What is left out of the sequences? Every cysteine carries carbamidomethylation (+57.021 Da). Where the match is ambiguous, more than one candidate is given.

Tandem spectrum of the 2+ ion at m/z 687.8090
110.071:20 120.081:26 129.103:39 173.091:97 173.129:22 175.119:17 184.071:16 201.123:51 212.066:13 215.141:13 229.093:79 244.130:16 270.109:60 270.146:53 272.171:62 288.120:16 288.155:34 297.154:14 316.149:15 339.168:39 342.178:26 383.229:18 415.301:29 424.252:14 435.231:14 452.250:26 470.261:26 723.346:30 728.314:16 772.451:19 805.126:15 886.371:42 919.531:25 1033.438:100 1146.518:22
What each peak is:
ion	m/z
immonium F	120.081
y1	175.119
b2-NH3	212.066
b2	229.093
y2	272.171
b3	342.178
y3	435.231
y6	723.346
y7	886.371
y8	1033.438
y9	1146.518
Candidate: NNIFM(diox)SNSYPR - 90%
Theoretical neutral mass: 1373.6034 Da | Precursor error: +0.0 ppm | Bond coverage: 7 of 10 | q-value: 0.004 | Protein's organism: Homo sapiens | Residues the ladder does not order: S6-S8

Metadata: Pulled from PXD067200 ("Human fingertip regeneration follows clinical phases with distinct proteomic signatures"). The sample under study is from Homo sapiens. The sample: material: wound fluid; clinical group: fingertip amputation wound; treatment: silicone finger cap. For digestion, trypsin was used. Instrument | Q Exactive HF.